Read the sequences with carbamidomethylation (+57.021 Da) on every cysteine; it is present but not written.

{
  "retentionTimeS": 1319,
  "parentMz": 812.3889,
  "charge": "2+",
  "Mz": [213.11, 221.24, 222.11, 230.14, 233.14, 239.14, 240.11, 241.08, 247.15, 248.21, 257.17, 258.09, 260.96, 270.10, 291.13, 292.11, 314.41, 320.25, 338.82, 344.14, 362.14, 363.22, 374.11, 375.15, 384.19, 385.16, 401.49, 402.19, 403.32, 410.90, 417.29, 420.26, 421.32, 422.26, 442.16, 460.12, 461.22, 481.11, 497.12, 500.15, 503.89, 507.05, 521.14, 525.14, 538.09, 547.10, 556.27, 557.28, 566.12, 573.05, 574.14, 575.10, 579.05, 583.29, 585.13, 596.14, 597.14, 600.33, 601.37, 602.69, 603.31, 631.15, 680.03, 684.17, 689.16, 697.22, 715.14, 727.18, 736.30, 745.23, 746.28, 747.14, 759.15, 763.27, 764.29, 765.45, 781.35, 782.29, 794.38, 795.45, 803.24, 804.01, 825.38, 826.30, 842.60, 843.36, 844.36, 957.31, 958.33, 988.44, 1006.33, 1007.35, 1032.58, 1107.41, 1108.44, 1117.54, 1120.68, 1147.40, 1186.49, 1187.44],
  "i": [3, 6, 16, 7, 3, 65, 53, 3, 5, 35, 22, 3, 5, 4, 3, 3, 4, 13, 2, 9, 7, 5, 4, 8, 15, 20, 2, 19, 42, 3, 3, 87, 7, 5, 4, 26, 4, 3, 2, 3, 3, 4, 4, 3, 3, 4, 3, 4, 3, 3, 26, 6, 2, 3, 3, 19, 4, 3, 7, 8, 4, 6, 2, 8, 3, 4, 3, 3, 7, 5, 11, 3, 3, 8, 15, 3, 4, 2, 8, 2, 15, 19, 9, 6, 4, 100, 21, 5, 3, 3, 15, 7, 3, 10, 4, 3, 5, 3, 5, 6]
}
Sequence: QKYPTYPGDNPDTK
Chance of being right: 99%
Mods: none
Matched intensity: 61%
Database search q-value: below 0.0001
From protein: Uncharacterized protein (zpbU, S5DQ55)
Position in protein: 73-86
Taxon: Bacillus subtilis
Precursor neutral mass: 1622.763 Da
Identified fragments: 843.36 is y8, 420.26 is b3, 239.14 is b2-H2O, 403.32 is b3-NH3, 248.21 is y2, 460.12 is y4, 574.14 is y5, 257.17 is b2, 844.36 is y8 isotope, 402.19 is b3-H2O, 764.29 is b6-NH3, 1006.33 is y9, 803.24 is precursor-H2O++, 746.28 is y7, 1107.41 is y10, 825.38 is y8-H2O, 763.27 is b6-H2O, 602.69 is y11++, 421.32 is b3 isotope, 230.14 is y2-H2O, 601.37 is b5-NH3, 1007.35 is y9 isotope, 1187.44 is y11-NH3, 575.10 is y5 isotope, 1186.49 is y11-H2O, 442.16 is y4-H2O, 461.22 is y4 isotope, 781.35 is b6, 1108.44 is y10 isotope, 556.27 is y5-H2O, 747.14 is y7 isotope, 500.15 is b4-NH3, 600.33 is b5-H2O, 1147.40 is b10-NH3, 988.44 is y9-H2O, 765.45 is b6-NH3 isotope

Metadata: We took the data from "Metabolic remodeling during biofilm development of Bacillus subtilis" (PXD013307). Source species: Bacillus subtilis subsp. subtilis NCIB 3610 = ATCC 6051 = DSM 10. Recorded for this sample: strain: NCIB 3610; material: pellicle biofilm cells; time: 32 h. Peptides were generated by digestion with trypsin. Fragmentation method: HCD. Fragments were measured at unit resolution, so match them within 0.5 m/z.